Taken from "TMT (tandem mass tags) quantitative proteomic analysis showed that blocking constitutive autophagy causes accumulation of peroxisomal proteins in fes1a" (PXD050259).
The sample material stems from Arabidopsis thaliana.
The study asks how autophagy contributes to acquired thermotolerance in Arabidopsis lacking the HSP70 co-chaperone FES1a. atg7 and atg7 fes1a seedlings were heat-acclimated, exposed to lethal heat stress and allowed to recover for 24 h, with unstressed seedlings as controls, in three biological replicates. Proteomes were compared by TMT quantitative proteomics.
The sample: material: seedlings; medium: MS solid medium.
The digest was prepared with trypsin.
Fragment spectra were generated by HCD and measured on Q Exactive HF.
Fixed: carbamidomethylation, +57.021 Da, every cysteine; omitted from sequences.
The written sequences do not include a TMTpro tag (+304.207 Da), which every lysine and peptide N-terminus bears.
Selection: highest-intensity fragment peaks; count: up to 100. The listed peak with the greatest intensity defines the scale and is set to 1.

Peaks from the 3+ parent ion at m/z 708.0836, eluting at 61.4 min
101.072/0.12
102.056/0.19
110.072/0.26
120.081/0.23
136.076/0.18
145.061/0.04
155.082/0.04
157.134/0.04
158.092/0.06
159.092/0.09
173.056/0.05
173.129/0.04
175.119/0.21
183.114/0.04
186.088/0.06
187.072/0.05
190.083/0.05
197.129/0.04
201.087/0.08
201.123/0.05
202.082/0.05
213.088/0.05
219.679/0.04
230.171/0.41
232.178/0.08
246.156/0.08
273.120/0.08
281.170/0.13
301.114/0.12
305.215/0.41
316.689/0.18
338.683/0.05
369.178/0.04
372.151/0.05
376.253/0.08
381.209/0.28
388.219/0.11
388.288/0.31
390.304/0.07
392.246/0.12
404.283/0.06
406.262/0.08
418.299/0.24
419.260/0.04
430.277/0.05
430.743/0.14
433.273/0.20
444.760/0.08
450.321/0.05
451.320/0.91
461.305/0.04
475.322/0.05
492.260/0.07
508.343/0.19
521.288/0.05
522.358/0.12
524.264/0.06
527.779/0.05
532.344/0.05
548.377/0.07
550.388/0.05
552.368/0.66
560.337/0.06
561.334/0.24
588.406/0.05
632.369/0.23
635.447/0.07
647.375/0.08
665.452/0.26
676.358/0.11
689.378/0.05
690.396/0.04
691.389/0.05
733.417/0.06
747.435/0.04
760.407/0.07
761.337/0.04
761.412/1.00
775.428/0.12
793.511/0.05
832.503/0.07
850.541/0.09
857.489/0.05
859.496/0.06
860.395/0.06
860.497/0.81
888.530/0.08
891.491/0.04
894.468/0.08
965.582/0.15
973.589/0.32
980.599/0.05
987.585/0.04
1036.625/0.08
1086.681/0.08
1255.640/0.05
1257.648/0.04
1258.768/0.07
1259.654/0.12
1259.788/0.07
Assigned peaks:
101.072,immonium Q
102.056,immonium E
301.114,internal DGQ
305.215,intact tag
372.151,internal ADGQ
433.273,b1
451.320,y1
552.368,y2
561.334,b2
632.369,b3
665.452,y3
733.417,a4
761.412,b4
793.511,y4
Best match: QQAEVILADGQLTK
Estimated confidence: 0.99
PTMs: only the fixed ones
Theoretical neutral mass: 2121.2291 Da
Share of listed intensity explained: 35%
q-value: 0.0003
Neutral mass: 2121.229 Da
Residues the ladder does not order: V5-G10